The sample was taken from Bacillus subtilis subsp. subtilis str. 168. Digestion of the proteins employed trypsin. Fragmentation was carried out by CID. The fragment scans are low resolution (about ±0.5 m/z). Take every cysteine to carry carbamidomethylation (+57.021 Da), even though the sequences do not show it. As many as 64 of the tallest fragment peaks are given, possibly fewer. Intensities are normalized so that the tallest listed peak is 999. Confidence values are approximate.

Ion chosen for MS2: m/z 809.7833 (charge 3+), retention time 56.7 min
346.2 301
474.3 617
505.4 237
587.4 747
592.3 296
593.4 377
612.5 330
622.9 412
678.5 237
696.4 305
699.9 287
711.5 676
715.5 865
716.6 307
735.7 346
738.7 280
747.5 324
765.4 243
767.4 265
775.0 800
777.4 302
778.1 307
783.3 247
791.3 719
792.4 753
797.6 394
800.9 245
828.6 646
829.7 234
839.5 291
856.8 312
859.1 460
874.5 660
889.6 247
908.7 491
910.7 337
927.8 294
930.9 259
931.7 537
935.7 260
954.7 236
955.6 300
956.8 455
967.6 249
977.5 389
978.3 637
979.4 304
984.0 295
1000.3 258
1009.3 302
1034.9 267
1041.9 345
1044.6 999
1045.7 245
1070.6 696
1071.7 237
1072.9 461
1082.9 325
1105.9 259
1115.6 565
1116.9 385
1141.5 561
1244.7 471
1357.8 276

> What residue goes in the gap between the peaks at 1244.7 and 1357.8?
The distance between the peaks is 113.1, which fits the residue mass of leucine or isoleucine (L/I), 113.1.

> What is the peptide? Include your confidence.
1. AVIQEAVYGLAELNQLQIQQAK	0.99

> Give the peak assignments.
1044.6 = b10, 715.5 = y6, 587.4 = y5, 1070.6 = y9, 711.5 = b7, 874.5 = b8, 828.6 = y7, 474.3 = y4, 1115.6 = b11, 1141.5 = b21 2+, 931.7 = b9, 908.7 = y16 2+, 1244.7 = b12, 1072.9 = y19 2+, 859.1 = y15 2+, 622.9 = b12 2+, 977.5 = b18 2+, 1041.9 = b19 2+, 612.5 = b6, 716.6 = y6 isotope, 777.4 = y14 2+, 346.2 = y3, 1357.8 = b13, 1105.9 = b20 2+, 800.9 = b15 2+, 1045.7 = b10 isotope, 1071.7 = y9 isotope, 829.7 = y7 isotope